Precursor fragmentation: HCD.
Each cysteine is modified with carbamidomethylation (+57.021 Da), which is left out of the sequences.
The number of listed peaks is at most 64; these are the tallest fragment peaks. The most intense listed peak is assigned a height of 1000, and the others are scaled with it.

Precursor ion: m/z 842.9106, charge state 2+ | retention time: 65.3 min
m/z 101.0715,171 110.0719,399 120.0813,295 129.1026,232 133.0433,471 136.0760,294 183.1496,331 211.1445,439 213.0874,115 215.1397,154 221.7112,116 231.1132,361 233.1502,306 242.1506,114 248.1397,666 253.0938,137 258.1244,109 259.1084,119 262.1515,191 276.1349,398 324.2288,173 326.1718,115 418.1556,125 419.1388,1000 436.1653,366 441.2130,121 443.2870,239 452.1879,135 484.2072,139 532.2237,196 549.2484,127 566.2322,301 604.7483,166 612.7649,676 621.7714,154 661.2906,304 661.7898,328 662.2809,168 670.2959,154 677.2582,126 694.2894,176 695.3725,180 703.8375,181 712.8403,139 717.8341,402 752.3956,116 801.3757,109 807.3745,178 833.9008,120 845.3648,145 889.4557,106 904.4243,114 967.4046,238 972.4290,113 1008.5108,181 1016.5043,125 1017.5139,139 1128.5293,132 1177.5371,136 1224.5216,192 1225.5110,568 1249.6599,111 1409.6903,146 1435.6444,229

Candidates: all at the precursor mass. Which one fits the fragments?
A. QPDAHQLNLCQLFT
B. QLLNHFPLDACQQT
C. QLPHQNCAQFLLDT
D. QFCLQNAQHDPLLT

D; QFCLQNAQHDPLLT.

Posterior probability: 99%
Assigned peaks:
ion	m/z
y_2	233.1502
y_4	443.2870
y_6	695.3725
y_9	1008.5108
y_11	1249.6599
y_12	1409.6903
b_2	276.1349
b_3	436.1653
b_4	549.2484
b_10++	621.7714
b_11++	670.2959
y_2-H2O	215.1397
b_2-H2O	258.1244
b_2-NH3	259.1084
b_3-H2O	418.1556
b_3-NH3	419.1388
b_4-NH3	532.2237
b_7-NH3	845.3648
b_8-H2O	972.4290
b_10-H2O	1224.5216
b_10-NH3	1225.5110
b_10-H2O++	612.7649
b_11-H2O++	661.2906
b_11-NH3++	661.7898
b_12-NH3	1435.6444
b_12-H2O++	717.8341
a_1	101.0715
a_2	248.1397
p-H2O++	833.9008
int(PL-CO)	183.1496
int(PL)	211.1445
int(DP)	213.0874
int(LQ)	242.1506
int(HD)	253.0938
int(PLL)	324.2288
int(DPL)	326.1718
int(AQHD)	452.1879
H immonium	110.0719
F immonium	120.0813
C(cam) immonium	133.0433